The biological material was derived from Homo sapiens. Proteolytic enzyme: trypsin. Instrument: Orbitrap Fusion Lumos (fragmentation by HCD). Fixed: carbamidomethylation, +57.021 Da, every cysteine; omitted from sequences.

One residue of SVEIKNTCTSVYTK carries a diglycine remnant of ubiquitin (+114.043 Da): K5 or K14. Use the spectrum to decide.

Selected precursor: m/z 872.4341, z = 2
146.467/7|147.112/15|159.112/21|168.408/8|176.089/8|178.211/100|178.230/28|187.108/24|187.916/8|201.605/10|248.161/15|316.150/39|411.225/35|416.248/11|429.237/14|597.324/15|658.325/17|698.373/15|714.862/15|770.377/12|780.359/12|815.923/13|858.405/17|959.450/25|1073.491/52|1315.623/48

There is a fit between y5 at 597.324, y7 at 858.405 and y8 at 959.450 and K5, and none between y5 at 597.324, y7 at 858.405 and y8 at 959.450 and K14. Assigned site K5: SVEIK(gg)NTCTSVYTK.

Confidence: 99%
Ion assignments: y1 147.112 | a2 159.112 | b2 187.108 | y2 248.161 | b3 316.150 | y3 411.225 | b4 429.237 | y5 597.324 | y10 2+ 658.325 | y6 698.373 | y11 2+ 714.862 | y12-H2O 2+ 770.377 | y7 858.405 | y8 959.450 | y9 1073.491 | y10 1315.623